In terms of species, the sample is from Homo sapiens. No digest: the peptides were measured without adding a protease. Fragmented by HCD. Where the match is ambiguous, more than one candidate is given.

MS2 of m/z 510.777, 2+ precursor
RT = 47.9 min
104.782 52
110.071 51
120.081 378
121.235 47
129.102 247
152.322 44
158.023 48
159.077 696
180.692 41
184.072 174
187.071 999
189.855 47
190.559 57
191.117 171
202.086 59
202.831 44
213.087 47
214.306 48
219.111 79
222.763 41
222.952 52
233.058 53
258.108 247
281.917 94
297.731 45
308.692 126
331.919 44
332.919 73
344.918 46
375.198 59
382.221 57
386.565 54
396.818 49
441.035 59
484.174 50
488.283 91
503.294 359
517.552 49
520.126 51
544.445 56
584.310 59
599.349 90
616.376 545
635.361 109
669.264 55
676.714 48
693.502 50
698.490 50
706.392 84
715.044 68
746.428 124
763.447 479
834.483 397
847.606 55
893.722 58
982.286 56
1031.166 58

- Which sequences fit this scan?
  1. DAAFLAREK, probability 99%

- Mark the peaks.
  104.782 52 n/a
110.071 51 n/a
120.081 378 imm F
121.235 47 n/a
129.102 247 y1-H2O
152.322 44 n/a
158.023 48 n/a
159.077 696 a2
180.692 41 n/a
184.072 174 n/a
187.071 999 b2
189.855 47 n/a
190.559 57 n/a
191.117 171 int(AF-CO)
202.086 59 n/a
202.831 44 n/a
213.087 47 n/a
214.306 48 n/a
219.111 79 int(AF)
222.763 41 n/a
222.952 52 n/a
233.058 53 n/a
258.108 247 b3
281.917 94 n/a
297.731 45 n/a
308.692 126 y5^2
331.919 44 n/a
332.919 73 n/a
344.918 46 n/a
375.198 59 n/a
382.221 57 n/a
386.565 54 n/a
396.818 49 n/a
441.035 59 n/a
484.174 50 n/a
488.283 91 n/a
503.294 359 y4
517.552 49 n/a
520.126 51 n/a
544.445 56 n/a
584.310 59 n/a
599.349 90 y5-NH3
616.376 545 y5
635.361 109 n/a
669.264 55 n/a
676.714 48 n/a
693.502 50 n/a
698.490 50 n/a
706.392 84 n/a
715.044 68 n/a
746.428 124 y6-NH3
763.447 479 y6
834.483 397 y7
847.606 55 n/a
893.722 58 n/a
982.286 56 n/a
1031.166 58 n/a

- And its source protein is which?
  Erlin-1 (ERLIN1, O75477), residues 249 to 257; the same sequence is also encoded elsewhere (other genes: 1).

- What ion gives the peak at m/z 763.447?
  Ion: y6. m/z: 763.447. Corresponds to the last 6 residues (FLAREK), charge 1+.

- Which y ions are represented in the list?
  y4, y5, y6 and y7.